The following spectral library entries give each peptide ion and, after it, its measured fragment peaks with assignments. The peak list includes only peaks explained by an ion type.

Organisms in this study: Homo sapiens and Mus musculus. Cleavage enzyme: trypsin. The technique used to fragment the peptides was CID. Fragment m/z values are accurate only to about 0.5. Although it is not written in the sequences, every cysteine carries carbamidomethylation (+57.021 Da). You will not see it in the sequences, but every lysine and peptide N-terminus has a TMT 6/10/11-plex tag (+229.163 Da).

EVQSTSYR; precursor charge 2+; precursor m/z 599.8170
175.07	204	y(1)
331.15	247	a(1)
338.05	145	y(2)
359.16	867	b(1)
360.15	228	b(1) 13C
425.13	158	y(3)
458.12	507	b(2)
585.98	999	b(3)
741.14	176	y(6)
756.34	151	b(5)-H2O
774.26	211	b(5)
840.28	412	y(7)
844.32	754	b(6)-NH3
861.20	227	b(6)
1007.35	546	b(7)-NH3
Confidence: 0.99

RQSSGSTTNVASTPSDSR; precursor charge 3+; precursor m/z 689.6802
262.02	211	y(2)
517.33	23	y(10)++
561.09	97	y(5)
574.96	249	b(9)++
624.31	235	b(10)++
659.56	109	b(11)++
703.26	55	b(12)++
744.86	37	b(13)-H2O++
749.21	125	y(7)
750.26	22	y(7) 13C
753.71	41	b(13)++
820.22	147	y(8)
821.26	41	y(8) 13C
903.58	999	b(16)++
905.35	30	a(7)
1033.45	20	y(10)
1034.43	28	b(8)
1148.51	25	b(9)
Confidence: 0.99

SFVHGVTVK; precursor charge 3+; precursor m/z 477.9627
350.67	409	b(4)++
376.17	366	y(1)
377.15	52	y(1) 13C
379.39	999	b(5)++
428.72	659	b(6)++
435.30	99	y(6)++
464.11	41	b(2)
470.27	420	b(7)-H2O++
471.90	441	parent-H2O+++
475.30	30	y(2)
519.80	162	b(8)-H2O++
528.78	79	b(8)++
563.22	299	b(3)
564.27	55	b(3) 13C
576.26	659	y(3)
577.28	124	y(3) 13C
700.23	66	b(4)
701.38	29	b(4) 13C
732.41	285	y(5)
733.46	45	y(5) 13C
Confidence: 0.99

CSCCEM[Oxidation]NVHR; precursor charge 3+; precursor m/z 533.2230
175.08	258	y(1)
312.03	540	y(2)
477.13	236	b(2)
525.04	999	y(4)
526.18	91	y(4) 13C
527.95	692	b(6)-H2O++
594.03	312	b(7)++
637.21	383	b(3)
672.06	403	y(5)
672.97	106	y(5) 13C
712.36	302	b(9)++
Confidence: 0.99